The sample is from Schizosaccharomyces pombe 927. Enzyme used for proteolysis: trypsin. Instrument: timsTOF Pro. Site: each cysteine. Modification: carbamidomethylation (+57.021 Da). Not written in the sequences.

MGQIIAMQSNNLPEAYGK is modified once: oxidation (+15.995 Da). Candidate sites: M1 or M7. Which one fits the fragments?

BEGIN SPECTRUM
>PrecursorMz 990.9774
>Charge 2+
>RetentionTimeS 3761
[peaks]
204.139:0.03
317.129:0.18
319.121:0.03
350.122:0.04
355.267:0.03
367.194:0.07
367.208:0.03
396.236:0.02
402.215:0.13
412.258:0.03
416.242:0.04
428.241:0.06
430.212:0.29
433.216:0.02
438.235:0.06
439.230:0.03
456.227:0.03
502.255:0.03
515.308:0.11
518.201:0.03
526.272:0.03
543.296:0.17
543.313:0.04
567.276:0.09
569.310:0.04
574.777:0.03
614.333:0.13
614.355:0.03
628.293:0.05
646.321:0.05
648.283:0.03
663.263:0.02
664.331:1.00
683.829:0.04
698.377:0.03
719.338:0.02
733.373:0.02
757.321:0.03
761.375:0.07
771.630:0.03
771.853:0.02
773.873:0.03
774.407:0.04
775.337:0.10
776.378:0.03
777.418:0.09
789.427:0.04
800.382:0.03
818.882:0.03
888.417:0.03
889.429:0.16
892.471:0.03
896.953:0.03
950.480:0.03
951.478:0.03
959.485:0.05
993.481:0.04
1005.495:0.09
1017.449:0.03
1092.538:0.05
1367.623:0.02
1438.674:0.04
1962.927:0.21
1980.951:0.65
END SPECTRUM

Agreement with b3 at 317.129, b4 at 430.212 and b5 at 543.296 is found for M7 but not for M1. site: M7 | peptide: MGQIIAM[Oxidation]QSNNLPEAYGK.

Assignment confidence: 0.99
Peak assignments: 664.331 = y6, 1980.951 = p, 430.212 = b4, 317.129 = b3, 543.296 = b5, 889.429 = b8, 402.215 = a4, 614.333 = b6, 1005.495 = y9, 567.276 = y5, 777.418 = y7, 761.375 = b7, 367.194 = y3, 438.235 = y4, 1092.538 = y10, 646.321 = y6-H2O, 1438.674 = y13, 526.272 = b5-NH3, 776.378 = y14^2+, 412.258 = GQII internal, 439.230 = NNLP internal, 896.953 = y16^2+, 733.373 = a7, 1367.623 = y12